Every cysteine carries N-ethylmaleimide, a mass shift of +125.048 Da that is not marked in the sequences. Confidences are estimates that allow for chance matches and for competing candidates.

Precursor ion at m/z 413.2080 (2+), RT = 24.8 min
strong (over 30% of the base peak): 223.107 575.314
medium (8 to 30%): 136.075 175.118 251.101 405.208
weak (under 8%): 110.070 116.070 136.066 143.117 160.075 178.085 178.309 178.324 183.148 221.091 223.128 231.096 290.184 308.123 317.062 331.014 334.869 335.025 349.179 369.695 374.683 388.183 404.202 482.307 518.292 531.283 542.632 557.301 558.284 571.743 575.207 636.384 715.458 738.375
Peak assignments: y_1 +R 175.118, y_3 +TE 405.208, y_4 +I 518.292, y_5 +G 575.314, y_6 +Y 738.375, y_6(2+) 369.695, b_2 +SY 251.101, b_3 +G 308.123, y_3-17 388.183, y_5-18 557.301, y_5-17 558.284, a_2 223.107, parent-18(2+) 404.202, int YG 221.091, int TE 231.096, immonium Y 136.075
Matches:
1. SYGITER [98%]
Formula: C35H56N10O13 | Explained intensity: 85% | Stretches of unproven order: T5-E6

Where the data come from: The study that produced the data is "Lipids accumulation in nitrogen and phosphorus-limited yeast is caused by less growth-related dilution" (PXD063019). The study covers Yarrowia lipolytica and Rhodotorula toruloides. The protein sample was treated with trypsin for digestion. The method of fragmentation was HCD.